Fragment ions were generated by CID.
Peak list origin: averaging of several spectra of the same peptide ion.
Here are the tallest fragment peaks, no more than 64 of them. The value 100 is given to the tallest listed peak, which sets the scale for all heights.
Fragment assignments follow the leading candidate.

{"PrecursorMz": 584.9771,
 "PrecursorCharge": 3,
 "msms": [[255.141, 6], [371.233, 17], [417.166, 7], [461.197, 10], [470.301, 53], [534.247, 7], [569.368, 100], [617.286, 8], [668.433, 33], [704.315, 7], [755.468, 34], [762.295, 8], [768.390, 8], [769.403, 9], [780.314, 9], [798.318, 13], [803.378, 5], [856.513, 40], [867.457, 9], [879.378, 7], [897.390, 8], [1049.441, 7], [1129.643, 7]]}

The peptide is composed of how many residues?
Its length is 16 residues.

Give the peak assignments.
- y2-NH3, 255.141
- y3, 371.233
- b4, 461.197
- y4, 470.301
- internal-PYSSV, 534.247
- y5, 569.368
- y6, 668.433
- y7, 755.468
- b7-H2O, 780.314
- b7, 798.318
- y8, 856.513
- b8-H2O, 879.378
- b8, 897.390
- y11, 1129.643

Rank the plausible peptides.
{"TDFPYSSVTSVVVVPR": "secure"}

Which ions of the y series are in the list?
y3, y4, y5, y6, y7, y8 and y11.

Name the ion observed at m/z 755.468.
The annotation at m/z 755.468 is y7, which stands for the last 7 residues (SVVVVPR), charge 1+.

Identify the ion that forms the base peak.
mz=569.368; ion=y5; description=the last 5 residues (VVVPR), charge 1+

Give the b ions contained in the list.
b4, b7 and b8.